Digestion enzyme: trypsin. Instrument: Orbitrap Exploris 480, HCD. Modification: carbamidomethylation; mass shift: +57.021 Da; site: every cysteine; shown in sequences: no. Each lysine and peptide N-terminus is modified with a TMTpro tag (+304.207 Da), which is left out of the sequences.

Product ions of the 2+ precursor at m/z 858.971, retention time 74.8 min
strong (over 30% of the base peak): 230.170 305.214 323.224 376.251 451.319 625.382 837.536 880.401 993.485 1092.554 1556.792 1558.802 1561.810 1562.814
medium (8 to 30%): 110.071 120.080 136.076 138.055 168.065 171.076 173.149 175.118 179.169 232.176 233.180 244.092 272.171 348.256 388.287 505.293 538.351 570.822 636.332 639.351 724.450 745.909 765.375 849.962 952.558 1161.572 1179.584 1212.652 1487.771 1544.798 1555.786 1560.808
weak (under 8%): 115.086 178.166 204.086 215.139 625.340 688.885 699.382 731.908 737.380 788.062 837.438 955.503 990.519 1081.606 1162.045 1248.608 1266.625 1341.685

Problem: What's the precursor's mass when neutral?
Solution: 1715.927 Da, the result of (m/z minus 1.00728) times 2.

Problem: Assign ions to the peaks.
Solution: 305.21 intact tag, 348.26 a1, 376.25 b1, 451.32 y1, 505.29 b2, 538.35 y2, 625.38 y3, 636.33 b3, 724.45 y4, 737.38 a4, 765.38 b4, 837.54 y5, 849.96 precursor-H2O++, 880.40 b5, 952.56 y6, 993.49 b6, 1081.61 y7, 1092.55 b7, 1161.57 b8-H2O, 1179.58 b8, 1212.65 y8, 1248.61 b9-H2O, 1266.63 b9, 1341.69 y9

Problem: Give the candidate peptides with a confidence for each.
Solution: AEMEDLVSSK
Match confidence: 99%

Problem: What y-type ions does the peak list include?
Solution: y1, y2, y3, y4, y5, y6, y7, y8 and y9.